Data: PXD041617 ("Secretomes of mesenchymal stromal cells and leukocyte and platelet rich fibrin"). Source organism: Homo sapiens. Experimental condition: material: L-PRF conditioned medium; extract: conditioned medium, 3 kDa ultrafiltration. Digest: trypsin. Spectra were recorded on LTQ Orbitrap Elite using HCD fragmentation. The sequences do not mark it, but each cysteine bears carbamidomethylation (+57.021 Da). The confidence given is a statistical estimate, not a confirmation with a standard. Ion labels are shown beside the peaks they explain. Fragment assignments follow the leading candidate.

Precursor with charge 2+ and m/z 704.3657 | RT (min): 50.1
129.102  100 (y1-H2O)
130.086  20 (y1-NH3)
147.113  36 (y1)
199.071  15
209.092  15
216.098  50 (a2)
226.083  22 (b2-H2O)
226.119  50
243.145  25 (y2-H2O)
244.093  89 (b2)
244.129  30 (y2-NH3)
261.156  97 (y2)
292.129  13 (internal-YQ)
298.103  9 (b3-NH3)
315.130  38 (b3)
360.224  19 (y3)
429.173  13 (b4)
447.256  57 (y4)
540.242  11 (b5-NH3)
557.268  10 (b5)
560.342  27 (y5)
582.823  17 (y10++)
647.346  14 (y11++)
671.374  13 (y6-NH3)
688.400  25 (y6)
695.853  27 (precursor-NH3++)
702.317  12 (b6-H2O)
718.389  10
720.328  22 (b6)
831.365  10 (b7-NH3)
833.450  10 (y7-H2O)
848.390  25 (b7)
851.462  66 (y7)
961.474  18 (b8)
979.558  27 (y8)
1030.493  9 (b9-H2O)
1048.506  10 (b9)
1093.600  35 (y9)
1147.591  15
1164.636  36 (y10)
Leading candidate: NEANKYQISVNK
Probability: 0.99
Modifications: none | Elemental formula: C60H98N18O21 | Explained intensity: 91% | Bond coverage: 11 of 11 | Protein match: Fibrinogen beta chain (FGB, P02675) | Residues: 363-374 | Measured neutral mass: 1406.717 Da